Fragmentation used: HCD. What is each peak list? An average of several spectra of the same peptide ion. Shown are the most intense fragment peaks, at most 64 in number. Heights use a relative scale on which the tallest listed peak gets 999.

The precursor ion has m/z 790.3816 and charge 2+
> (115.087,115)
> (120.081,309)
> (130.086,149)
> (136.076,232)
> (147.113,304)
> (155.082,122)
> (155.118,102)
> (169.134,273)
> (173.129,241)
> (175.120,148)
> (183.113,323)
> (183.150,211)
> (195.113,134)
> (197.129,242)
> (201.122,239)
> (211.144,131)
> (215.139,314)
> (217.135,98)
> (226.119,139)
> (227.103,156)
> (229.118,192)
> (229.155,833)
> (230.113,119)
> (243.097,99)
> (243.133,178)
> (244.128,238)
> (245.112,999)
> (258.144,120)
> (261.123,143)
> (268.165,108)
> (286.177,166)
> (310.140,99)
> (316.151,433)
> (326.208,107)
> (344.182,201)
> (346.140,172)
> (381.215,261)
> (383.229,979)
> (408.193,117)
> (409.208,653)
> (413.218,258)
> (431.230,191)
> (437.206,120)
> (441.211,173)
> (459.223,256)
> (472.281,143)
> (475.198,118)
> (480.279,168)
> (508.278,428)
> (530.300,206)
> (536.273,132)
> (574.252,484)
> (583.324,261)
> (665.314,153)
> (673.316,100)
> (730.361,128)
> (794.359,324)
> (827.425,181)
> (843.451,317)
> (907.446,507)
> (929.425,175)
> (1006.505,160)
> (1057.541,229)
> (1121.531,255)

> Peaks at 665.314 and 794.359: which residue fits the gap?
A residue mass of 129.043, that of glutamate (E), matches the observed gap of 129.045.

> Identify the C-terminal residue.
Lysine, K.

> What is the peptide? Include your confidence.
E(pyro)FSIDVLEEM(ox)LEK - 99%

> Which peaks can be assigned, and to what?
120.081 -> imm. F, 130.086 -> y(1)-17, 147.113 -> y(1), 258.144 -> y(2)-18, 316.151 -> int(SID), 346.140 -> b(3), 431.230 -> a(4), 441.211 -> b(4)-18, 459.223 -> b(4), 472.281 -> y(4)-64, 536.273 -> y(4), 574.252 -> b(5), 665.314 -> y(5), 673.316 -> b(6), 730.361 -> y(6)-64, 794.359 -> y(6), 843.451 -> y(7)-64, 907.446 -> y(7), 1006.505 -> y(8), 1057.541 -> y(9)-64, 1121.531 -> y(9)

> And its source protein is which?
DNA-binding protein StpA (stpA, P0ACG1), residues 20 to 32.

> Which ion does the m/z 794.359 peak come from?
m/z 794.359 represents y(6), namely the last 6 residues (EEMLEK), charge 1+.